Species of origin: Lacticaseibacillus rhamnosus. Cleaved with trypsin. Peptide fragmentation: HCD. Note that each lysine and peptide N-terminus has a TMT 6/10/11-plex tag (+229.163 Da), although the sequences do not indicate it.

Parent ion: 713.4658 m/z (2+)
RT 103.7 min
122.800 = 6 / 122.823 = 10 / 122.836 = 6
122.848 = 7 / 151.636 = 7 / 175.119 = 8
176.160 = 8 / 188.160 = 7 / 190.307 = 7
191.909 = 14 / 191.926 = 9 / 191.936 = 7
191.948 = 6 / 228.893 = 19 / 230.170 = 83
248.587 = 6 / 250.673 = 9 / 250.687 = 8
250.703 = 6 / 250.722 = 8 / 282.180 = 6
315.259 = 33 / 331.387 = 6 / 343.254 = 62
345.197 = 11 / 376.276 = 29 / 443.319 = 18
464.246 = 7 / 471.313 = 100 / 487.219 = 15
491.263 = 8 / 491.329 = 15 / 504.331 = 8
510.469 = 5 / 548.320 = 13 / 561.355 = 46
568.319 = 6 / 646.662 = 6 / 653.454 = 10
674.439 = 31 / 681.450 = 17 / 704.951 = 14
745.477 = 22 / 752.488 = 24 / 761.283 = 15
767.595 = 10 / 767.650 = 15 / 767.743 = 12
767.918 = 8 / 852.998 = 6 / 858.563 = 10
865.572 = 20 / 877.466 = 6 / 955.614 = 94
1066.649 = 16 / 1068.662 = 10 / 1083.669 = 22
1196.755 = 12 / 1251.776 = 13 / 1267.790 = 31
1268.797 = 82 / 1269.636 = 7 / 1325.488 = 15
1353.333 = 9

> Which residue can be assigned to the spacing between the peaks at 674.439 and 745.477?
The two peaks differ by 71.038; this matches alanine (A), residue mass 71.037.

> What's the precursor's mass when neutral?
Applying (m/z − 1.00728) × 2 yields 1424.917 Da.

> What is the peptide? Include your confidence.
LQPLAIGQK
Reliability: near certain, 99%

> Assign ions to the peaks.
376.276 (y1 +K), 504.331 (y2 +Q), 561.355 (y3 +G), 674.439 (y4 +I), 745.477 (y5 +A), 858.563 (y6 +L), 955.614 (y7 +P), 1083.669 (y8 +Q), 343.254 (b1 +L), 471.313 (b2 +Q), 681.450 (b4 +PL), 752.488 (b5 +A), 865.572 (b6 +I), 1066.649 (y8-NH3), 315.259 (a1), 443.319 (a2), 653.454 (a4), 704.951 (precursor-NH3²⁺), 282.180 (int(PLA)), 230.170 (tag ion)

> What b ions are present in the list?
b1, b2, b4, b5 and b6.